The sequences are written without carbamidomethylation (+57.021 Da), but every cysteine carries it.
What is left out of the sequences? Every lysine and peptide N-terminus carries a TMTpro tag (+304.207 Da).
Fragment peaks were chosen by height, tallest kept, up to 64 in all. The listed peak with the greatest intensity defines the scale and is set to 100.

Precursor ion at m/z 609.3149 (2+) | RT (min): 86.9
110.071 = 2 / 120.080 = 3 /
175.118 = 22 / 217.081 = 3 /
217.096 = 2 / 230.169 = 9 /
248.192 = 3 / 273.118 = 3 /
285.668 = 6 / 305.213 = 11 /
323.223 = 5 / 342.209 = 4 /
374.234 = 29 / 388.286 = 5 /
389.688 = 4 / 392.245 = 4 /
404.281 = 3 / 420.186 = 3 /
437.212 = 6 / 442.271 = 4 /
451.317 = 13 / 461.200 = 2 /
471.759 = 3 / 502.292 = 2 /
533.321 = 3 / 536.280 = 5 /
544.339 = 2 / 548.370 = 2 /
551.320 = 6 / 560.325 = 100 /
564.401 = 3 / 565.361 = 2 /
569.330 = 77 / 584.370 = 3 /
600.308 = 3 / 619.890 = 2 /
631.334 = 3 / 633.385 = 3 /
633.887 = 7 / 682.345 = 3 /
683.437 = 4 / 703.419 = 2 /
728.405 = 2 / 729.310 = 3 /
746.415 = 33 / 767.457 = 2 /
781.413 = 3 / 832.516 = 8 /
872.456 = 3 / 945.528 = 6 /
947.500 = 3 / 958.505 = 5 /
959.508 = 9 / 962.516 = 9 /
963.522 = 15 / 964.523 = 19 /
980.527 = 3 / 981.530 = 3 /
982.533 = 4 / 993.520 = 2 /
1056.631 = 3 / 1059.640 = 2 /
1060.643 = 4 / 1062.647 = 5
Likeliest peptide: S(+79.97)LPVDFR, weak, 55%; else S(+79.97)LPVFDR, very weak, 35%
What each peak is for the first candidate:
110.071 = 2 = unassigned / 120.080 = 3 = immonium F /
175.118 = 22 = y1 / 217.081 = 3 = unassigned /
217.096 = 2 = unassigned / 230.169 = 9 = unassigned /
248.192 = 3 = unassigned / 273.118 = 3 = unassigned /
285.668 = 6 = unassigned / 305.213 = 11 = whole tag /
323.223 = 5 = unassigned / 342.209 = 4 = unassigned /
374.234 = 29 = unassigned / 388.286 = 5 = unassigned /
389.688 = 4 = unassigned / 392.245 = 4 = unassigned /
404.281 = 3 = unassigned / 420.186 = 3 = y3-NH3 /
437.212 = 6 = y3 / 442.271 = 4 = unassigned /
451.317 = 13 = unassigned / 461.200 = 2 = unassigned /
471.759 = 3 = unassigned / 502.292 = 2 = unassigned /
533.321 = 3 = unassigned / 536.280 = 5 = y4 /
544.339 = 2 = unassigned / 548.370 = 2 = unassigned /
551.320 = 6 = unassigned / 560.325 = 100 = precursor-H3PO4++ /
564.401 = 3 = unassigned / 565.361 = 2 = unassigned /
569.330 = 77 = unassigned / 584.370 = 3 = b3-H3PO4 /
600.308 = 3 = precursor-H2O++ / 619.890 = 2 = unassigned /
631.334 = 3 = unassigned / 633.385 = 3 = unassigned /
633.887 = 7 = unassigned / 682.345 = 3 = b3 /
683.437 = 4 = b4-H3PO4 / 703.419 = 2 = unassigned /
728.405 = 2 = y6-H2O / 729.310 = 3 = unassigned /
746.415 = 33 = y6 / 767.457 = 2 = unassigned /
781.413 = 3 = b4 / 832.516 = 8 = unassigned /
872.456 = 3 = unassigned / 945.528 = 6 = b6-H3PO4 /
947.500 = 3 = unassigned / 958.505 = 5 = unassigned /
959.508 = 9 = unassigned / 962.516 = 9 = unassigned /
963.522 = 15 = unassigned / 964.523 = 19 = unassigned /
980.527 = 3 = unassigned / 981.530 = 3 = unassigned /
982.533 = 4 = unassigned / 993.520 = 2 = unassigned /
1056.631 = 3 = unassigned / 1059.640 = 2 = unassigned /
1060.643 = 4 = unassigned / 1062.647 = 5 = unassigned

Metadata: Digested with trypsin. The method of fragmentation was HCD.